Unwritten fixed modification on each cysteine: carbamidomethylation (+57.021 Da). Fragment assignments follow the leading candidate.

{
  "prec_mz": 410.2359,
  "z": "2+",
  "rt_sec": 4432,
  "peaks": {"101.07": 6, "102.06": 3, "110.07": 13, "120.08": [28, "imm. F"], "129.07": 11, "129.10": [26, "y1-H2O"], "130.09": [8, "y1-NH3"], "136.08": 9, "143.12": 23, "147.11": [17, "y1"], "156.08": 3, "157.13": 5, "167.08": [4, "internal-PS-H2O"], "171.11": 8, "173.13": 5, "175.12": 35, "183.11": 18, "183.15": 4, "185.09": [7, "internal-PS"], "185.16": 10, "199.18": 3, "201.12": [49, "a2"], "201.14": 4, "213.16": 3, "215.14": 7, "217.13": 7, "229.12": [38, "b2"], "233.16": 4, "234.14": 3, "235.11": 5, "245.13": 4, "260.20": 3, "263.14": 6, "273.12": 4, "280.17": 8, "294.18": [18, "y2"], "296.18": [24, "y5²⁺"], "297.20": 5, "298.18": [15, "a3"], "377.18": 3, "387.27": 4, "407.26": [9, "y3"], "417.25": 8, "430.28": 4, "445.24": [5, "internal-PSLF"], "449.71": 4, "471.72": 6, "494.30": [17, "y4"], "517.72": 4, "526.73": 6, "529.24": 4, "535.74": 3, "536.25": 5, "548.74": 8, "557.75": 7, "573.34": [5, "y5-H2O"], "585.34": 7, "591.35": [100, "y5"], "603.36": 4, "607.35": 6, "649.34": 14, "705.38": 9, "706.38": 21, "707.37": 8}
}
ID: IDPSLFK [high, 99%]
Modifications: none
Calculated monoisotopic mass: 818.4538 Da
Explained intensity: 51%
Neutral mass: 818.457 Da
Stretches of unproven order: I1-D2

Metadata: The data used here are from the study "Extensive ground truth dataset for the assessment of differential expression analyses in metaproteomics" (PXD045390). The digesting enzyme was trypsin. Setup: Orbitrap Exploris 480, HCD.